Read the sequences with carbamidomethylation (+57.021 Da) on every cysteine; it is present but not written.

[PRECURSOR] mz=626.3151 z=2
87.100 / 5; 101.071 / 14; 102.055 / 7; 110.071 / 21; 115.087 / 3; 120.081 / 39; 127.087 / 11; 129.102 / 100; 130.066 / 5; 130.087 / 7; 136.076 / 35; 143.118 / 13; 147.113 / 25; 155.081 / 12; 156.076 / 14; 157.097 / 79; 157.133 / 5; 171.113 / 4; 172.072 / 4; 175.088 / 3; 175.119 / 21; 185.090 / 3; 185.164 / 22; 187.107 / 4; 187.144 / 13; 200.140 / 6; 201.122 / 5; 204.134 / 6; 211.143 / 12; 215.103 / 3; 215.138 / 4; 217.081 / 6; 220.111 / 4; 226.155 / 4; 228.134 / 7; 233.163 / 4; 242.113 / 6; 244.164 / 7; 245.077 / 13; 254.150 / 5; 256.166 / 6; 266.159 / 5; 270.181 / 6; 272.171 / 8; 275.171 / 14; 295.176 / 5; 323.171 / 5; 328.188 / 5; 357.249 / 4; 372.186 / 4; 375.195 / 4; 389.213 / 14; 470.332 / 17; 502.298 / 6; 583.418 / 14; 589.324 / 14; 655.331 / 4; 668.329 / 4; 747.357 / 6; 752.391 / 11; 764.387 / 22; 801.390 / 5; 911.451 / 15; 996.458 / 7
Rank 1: [+43.0058]-LVDEYSLNAGK
Certainty: secure, 99%
Not ruled out: -
Modified residues: carbamylation on the N-terminus
Monoisotopic mass: 1250.6143 Da
Share of listed intensity explained: 50%
Backbone bonds with an ion: 9 of 10
Organism: Homo sapiens
Measured neutral mass: 1250.616 Da
Assignments:
mz,ion
147.113,y1+
204.134,y2+
275.171,y3+
389.213,y4+
502.298,y5+
589.324,y6+
752.391,y7+
996.458,y9+
157.097,b1+
256.166,b2+
130.087,y1-NH3+
187.107,y2-NH3+
372.186,y4-NH3+
129.102,a1+
200.140,internal LN-CO
201.122,internal SL
215.103,internal VD
217.081,internal DE-CO
228.134,internal LN
245.077,internal DE
102.055,E immonium
136.076,Y immonium

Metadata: The sample material stems from Homo sapiens. Conditions of this sample: material: lung tissue; clinical group: lung squamous cell carcinoma tumor; method: label-free LC-MS/MS, Q Exactive, basic reversed-phase fractionation; fraction: bRPLC fraction 09. The digest was prepared with trypsin. Peptides were fragmented with HCD.